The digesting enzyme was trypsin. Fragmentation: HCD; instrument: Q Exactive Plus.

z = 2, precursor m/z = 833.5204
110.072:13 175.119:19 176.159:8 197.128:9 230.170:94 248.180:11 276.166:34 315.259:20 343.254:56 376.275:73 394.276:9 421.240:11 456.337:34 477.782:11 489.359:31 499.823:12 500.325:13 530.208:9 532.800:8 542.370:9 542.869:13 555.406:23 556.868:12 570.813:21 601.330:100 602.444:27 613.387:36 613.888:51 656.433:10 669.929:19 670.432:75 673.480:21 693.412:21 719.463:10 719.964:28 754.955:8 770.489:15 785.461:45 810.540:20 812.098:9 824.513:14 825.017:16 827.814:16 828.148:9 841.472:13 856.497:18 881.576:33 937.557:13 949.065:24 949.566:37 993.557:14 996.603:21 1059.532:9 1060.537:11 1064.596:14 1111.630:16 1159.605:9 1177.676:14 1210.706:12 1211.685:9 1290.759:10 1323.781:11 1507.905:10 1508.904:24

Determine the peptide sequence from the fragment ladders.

The precursor sits at m/z 833.5204 with charge 2+, so the neutral mass is 1665.026 Da.

From the C-terminus, the y series, with water plus one proton (19.018) as its origin:
y1 376.275: +357.257 = K(+229.16)
y2 489.359: +113.084 = L/I
y3 602.444: +113.085 = L/I
y4 673.480: +71.036 = A
y5 810.540: +137.060 = H
y6 881.576: +71.036 = A
y7 996.603: +115.027 = D
y8 1111.630: +115.027 = D
y9 1210.706: +99.076 = V
y10 1323.781: +113.075 = L/I
Beyond the last y ion, up to the whole peptide (MH+): 342.25 = L/I with the terminal +229.16

We read the b series from the N-terminus, starting from a proton (1.007):
b1 343.254: +342.247 = L/I with the terminal +229.16
b2 456.337: +113.083 = L/I
b3 555.406: +99.069 = V
b4 670.432: +115.026 = D
b5 785.461: +115.029 = D
b6 856.497: +71.036 = A
b7 993.557: +137.060 = H
b8 1064.596: +71.039 = A
b9 1177.676: +113.080 = L/I
b10 1290.759: +113.083 = L/I
What remains between the final b ion and the whole peptide (MH+, less water)? 357.26 = K(+229.16)

Result: [TMT6plex]-LLVDDAHALLK[TMT6plex], 1665.023 Da (calculated). The ladders do not distinguish L from I.

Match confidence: very strong, 99%
Matched peaks: 110.072 (imm H); 230.170 (tag ion); 315.259 (a1); 343.254 (b1); 376.275 (y1); 456.337 (b2); 489.359 (y2); 532.800 (b8^2); 555.406 (b3); 602.444 (y3); 670.432 (b4); 673.480 (y4); 785.461 (b5); 810.540 (y5); 824.513 (prec-18^2); 825.017 (prec-18^2 iso1); 856.497 (b6); 881.576 (y6); 993.557 (b7); 996.603 (y7); 1064.596 (b8); 1111.630 (y8); 1177.676 (b9); 1210.706 (y9); 1290.759 (b10); 1323.781 (y10)